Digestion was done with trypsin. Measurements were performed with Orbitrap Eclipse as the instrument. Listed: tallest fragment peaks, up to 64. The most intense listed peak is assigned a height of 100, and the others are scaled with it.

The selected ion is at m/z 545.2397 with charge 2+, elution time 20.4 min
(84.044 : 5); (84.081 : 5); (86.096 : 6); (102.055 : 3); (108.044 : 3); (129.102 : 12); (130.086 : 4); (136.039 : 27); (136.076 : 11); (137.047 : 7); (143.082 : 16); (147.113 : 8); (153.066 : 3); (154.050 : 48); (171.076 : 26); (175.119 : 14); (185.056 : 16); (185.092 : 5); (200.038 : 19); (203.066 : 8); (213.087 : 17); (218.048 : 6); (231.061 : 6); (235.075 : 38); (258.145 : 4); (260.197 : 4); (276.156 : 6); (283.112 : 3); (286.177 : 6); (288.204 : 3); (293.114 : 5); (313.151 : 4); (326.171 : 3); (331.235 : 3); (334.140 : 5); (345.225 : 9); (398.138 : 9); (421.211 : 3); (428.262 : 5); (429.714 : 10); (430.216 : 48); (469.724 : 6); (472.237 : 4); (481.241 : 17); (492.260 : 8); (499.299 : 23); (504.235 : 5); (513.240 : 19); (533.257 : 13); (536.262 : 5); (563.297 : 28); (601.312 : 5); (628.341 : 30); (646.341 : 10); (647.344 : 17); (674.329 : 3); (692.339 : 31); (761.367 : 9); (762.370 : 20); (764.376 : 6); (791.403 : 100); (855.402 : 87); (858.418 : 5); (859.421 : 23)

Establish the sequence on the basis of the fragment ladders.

Precursor m/z 545.2397 at 2+ works out to 1088.465 Da neutral mass.

For the y series, read from the C-terminus and start from water plus a proton (19.018):
y1 175.119: +156.101 = R
y2 288.204: +113.085 = L/I
y3 345.225: +57.021 = G
y4 492.260: +147.035 = M(+15.99)
y5 563.297: +71.037 = A
y6 692.339: +129.042 = E
y7 855.402: +163.063 = Y
Subtracting the last y ion from MH+: 234.07 = a gap that may be M(+15.99) + S (this step gives no order)

Start at 1.007 (a proton) and follow the b series from the N-terminus:
b2 235.075: +234.068 = a gap that may be M(+15.99) + S (this step gives no order)
b3 398.138: +163.063 = Y

Result: (234.068 Da)YEAM[+15.9949]GLR, incomplete where a mass is shown. Mass does not tell L from I, so L stands for either.

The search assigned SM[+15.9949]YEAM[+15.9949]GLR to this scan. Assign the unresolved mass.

SM[+15.9949] accounts for the 234.068 gap (calc. 234.067).
Peptide mass: 1088.463 Da (calculated).

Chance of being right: 99%
Interpreted peaks: 84.044 imm E-H2O | 86.096 imm L/I | 102.055 imm E | 136.076 imm Y | 171.076 b2-CH4SO | 175.119 y1 | 235.075 b2 | 288.204 y2 | 334.140 b3-CH4SO | 345.225 y3 | 398.138 b3 | 428.262 y4-CH4SO | 492.260 y4 | 499.299 y5-CH4SO | 513.240 precursor-CH4SO++ | 563.297 y5 | 628.341 y6-CH4SO | 674.329 y6-H2O | 692.339 y6 | 791.403 y7-CH4SO | 855.402 y7